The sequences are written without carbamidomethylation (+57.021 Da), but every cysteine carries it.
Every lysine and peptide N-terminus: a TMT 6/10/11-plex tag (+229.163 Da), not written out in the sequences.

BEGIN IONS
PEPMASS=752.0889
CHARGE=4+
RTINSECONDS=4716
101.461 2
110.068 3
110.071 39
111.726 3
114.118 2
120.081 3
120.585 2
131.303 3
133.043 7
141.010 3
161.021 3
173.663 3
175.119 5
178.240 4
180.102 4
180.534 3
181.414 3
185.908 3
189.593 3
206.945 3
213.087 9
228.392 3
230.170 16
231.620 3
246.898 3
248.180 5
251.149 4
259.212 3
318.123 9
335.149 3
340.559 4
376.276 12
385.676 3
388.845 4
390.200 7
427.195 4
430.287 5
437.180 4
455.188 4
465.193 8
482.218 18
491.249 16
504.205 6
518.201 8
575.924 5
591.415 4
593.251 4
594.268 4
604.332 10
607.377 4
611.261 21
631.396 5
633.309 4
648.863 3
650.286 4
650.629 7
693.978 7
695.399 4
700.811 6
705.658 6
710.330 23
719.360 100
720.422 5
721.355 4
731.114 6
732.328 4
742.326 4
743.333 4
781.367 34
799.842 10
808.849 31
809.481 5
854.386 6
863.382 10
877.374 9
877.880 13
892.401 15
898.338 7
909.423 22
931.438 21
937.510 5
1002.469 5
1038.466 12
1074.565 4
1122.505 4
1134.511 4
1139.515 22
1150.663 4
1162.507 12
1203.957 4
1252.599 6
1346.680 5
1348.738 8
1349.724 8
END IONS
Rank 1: CTLDPDACHTTDHLTEQAVEFCR (confidence 0.99)
Formula: C121[13C]4H194N35[15N]O44S3
Precursor mass error: -1.7 ppm
Share of listed intensity explained: 67%
Bonds covered: 20 of 22
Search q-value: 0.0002
Source protein: Long-chain-fatty-acid--CoA ligase ACSBG1 (ACSBG1, A0ABI7Z3X1)
Measured neutral mass: 3004.326 Da
Residues the ladder does not order: P5-D6, T11-D12
Marked peaks: 110.071 [imm(H)], 120.081 [imm(F)], 133.043 [imm(C(cam))], 175.119 [y1], 213.087 [int DP], 230.170 [cleaved tag], 251.149 [int HL], 318.123 [y2-NH3], 335.149 [y2], 390.200 [b1], 455.188 [int HTTD], 465.193 [y3-NH3], 482.218 [y3], 491.249 [b2], 593.251 [y4-H2O], 604.332 [b3], 611.261 [y4], 650.286 [b9 2+], 700.811 [b10 2+], 710.330 [y5], 719.360 [b4], 742.326 [b17 3+], 781.367 [y6], 799.842 [b12-H2O 2+], 808.849 [b12 2+], 877.374 [b13 2+], 877.880 [b13 2+ isotope], 892.401 [y7-NH3], 909.423 [y7], 931.438 [b6], 1002.469 [b7], 1038.466 [y8], 1134.511 [a8], 1139.515 [y9], 1162.507 [b8], 1252.599 [y10]

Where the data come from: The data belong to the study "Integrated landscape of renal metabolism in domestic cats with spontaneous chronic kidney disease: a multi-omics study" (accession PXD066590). Organism(s): Felis catus. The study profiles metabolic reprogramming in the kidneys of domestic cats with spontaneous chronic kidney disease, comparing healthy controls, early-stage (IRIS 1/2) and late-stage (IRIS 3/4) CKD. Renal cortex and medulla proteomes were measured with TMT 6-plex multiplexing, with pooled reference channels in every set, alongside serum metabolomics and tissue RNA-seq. Experimental condition: material: kidney medulla. The proteins had been digested by trypsin. Mass spectrometer used: Orbitrap Fusion Lumos.